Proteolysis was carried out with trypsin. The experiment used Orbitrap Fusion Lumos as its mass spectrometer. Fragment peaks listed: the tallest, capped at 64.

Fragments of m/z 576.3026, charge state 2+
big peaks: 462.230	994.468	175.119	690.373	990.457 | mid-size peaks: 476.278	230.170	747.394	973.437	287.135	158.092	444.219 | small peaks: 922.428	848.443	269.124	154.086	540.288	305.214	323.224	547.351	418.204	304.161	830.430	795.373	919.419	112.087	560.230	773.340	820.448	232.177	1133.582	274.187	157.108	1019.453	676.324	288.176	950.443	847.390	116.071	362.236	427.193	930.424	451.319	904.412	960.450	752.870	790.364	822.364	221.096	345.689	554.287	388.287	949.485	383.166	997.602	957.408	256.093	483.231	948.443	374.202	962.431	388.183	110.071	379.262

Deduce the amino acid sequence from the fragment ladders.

The precursor at m/z 576.3026 with charge 2+ has a neutral mass of 1150.591 Da.

y ions: C-terminus first, starting mass water plus a proton (19.018):
y1 175.119: +156.101 = R
y2 304.161: +129.042 = E
y4 462.230: +158.069 = a gap that could be A + S, or G + T
y6 676.324: +214.094 = a gap that could be D + V
y7 790.364: +114.040 = N
What is left from the last y ion to MH+: 361.23 = G with the terminal +304.21

b-ion series, N-terminus onward, starting at 1.007 (a proton):
b1 362.236: +361.229 = G with the terminal +304.21
b2 476.278: +114.042 = N
b4 690.373: +214.095 = a gap that could be D + V
b5 747.394: +57.021 = G
b6 848.443: +101.049 = T
What remains between the final b ion and the whole peptide (MH+, less water)? 285.14 = a gap that could be E + R, or V + W

Reading, N- to C-terminus: [TMTpro]-GN(214.095 Da)GTER (unresolved stretches are given as masses).

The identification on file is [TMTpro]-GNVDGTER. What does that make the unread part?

214.095 = VD (calculated 214.095)
The whole peptide comes to 1150.590 Da, against 1150.591 measured.

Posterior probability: 99%
Ions assigned:
- 462.230: y4+
- 175.119: y1+
- 690.373: b4+
- 476.278: b2+
- 747.394: b5+
- 287.135: y2-NH3+
- 158.092: y1-NH3+
- 444.219: y4-H2O+
- 848.443: b6+
- 305.214: whole tag
- 547.351: a3+
- 304.161: y2+
- 830.430: b6-H2O+
- 112.087: imm R-NH3
- 560.230: y5-NH3+
- 773.340: y7-NH3+
- 820.448: a6+
- 157.108: y1-H2O+
- 676.324: y6+
- 362.236: b1+
- 960.450: b7-NH3+
- 790.364: y7+
- 388.183: y3-NH3+